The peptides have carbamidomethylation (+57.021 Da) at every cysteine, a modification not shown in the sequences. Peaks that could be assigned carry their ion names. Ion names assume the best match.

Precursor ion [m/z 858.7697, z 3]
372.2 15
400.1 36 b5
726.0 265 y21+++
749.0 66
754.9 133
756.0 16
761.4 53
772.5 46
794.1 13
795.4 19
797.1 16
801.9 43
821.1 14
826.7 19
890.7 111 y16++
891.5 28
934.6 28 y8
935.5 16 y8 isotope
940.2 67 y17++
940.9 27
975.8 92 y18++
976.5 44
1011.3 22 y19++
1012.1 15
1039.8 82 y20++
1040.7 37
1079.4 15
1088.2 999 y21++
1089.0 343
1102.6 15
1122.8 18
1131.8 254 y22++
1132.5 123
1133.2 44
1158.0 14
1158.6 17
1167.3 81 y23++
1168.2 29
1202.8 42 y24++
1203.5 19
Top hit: GLAASPGAAVGQIVFDADSAKEWSAR
Assignment confidence: 90%
Alternatives: nothing close
Bond coverage: 10 of 25; Source protein: pyruvate, phosphate dikinase (TCDM_00696, V5BBD4); Residues: 423-448; Observed mass: 2573.287 Da; Order taken from the database: G1-L2, G11-D18, S19-R26

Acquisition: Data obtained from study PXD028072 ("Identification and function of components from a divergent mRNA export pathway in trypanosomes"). Biological source: Trypanosoma cruzi Dm28c. Sample details: strain: Dm28c; treatment: pull-down bait TcSub2. Digest: trypsin. MS used: LTQ Orbitrap XL ETD. Low-resolution MS/MS; allow 0.5 m/z on fragment masses.